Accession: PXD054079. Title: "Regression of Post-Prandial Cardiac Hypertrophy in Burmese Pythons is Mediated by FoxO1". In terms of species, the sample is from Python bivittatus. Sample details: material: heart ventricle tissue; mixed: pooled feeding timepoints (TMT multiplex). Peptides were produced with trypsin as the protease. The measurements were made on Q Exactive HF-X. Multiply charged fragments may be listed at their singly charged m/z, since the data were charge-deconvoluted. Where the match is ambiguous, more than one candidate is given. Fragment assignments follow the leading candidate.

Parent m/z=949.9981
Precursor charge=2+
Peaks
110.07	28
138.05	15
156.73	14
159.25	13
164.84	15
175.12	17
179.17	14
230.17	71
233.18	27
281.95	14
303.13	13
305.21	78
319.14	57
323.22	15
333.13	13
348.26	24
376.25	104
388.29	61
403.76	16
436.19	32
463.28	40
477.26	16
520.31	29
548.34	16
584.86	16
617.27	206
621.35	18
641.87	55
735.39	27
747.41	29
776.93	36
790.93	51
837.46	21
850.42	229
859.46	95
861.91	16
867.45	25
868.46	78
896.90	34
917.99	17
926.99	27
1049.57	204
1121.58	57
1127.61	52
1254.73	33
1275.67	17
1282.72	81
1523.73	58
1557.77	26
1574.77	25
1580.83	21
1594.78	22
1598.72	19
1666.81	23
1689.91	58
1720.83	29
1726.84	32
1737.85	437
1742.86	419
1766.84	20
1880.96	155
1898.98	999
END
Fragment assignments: y2 319.14, y6 617.27, y7 1049.57, y12 1523.73, b1 376.25, b2 463.28, b3 520.31, b4 621.35, b5 735.39, b6 850.42, b7 1282.72, b7^2 641.87, b10^2 747.41, b11^2 790.93, b12^2 859.46, a1 348.26, a7 1254.73, precursor 1898.98, internal PGGSH 436.19, Imm-H 110.07, whole tag 305.21
Sequences that fit:
1. [TMTpro]-ASGTNDK[TMTpro]PGGSHY (confidence 0.99)
Modified residues: a TMTpro tag on the N-terminus and a TMTpro tag on K7 | Calculated monoisotopic mass: 1897.9779 Da | Cleavages seen: 10 of 12 | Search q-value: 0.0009 | Organism: Python bivittatus | Residues the ladder does not order: P8-G10